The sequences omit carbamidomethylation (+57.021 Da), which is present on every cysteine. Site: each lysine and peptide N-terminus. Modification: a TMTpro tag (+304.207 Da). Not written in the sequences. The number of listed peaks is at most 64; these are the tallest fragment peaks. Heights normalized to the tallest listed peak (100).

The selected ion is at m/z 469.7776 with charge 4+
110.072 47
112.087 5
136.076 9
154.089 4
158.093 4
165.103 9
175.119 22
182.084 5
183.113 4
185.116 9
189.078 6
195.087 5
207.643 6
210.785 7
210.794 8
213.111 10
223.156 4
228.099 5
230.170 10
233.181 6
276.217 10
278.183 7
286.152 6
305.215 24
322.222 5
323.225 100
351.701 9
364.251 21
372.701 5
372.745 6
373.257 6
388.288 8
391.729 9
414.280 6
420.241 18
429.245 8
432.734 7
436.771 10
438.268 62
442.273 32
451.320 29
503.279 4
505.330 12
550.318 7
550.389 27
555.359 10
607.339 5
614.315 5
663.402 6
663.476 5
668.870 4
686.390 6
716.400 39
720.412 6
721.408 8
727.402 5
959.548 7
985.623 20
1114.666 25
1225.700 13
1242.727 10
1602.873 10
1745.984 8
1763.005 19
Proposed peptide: LSEQELQHKR
Probability correct: 99%
Next best: none close
Calculated mass: 1875.0823 Da
Precursor mass error: -0.6 ppm
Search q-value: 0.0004
From protein: MICOS complex subunit MIC60 (IMMT, A0A9F2RAL8)
Position in protein: 521-530
Order not fixed by the main ion series: L1-S2, H8-K9
Ion assignments: 110.072 (imm(H)), 112.087 (imm(R-NH3)), 158.093 (y_1-NH3), 175.119 (y_1), 305.215 (cleaved tag), 372.745 (y_3^2), 436.771 (y_4^2), 505.330 (b_2), 686.390 (y_8^2), 985.623 (y_5), 1114.666 (y_6), 1225.700 (y_7-NH3), 1242.727 (y_7)

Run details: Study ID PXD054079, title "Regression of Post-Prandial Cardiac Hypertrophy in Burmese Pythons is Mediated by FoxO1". The sample was prepared from Python bivittatus. Enzymatic digestion was performed using trypsin. The measurements were made on Q Exactive HF-X. Multiply charged fragments may be listed at their singly charged m/z, since the data were charge-deconvoluted.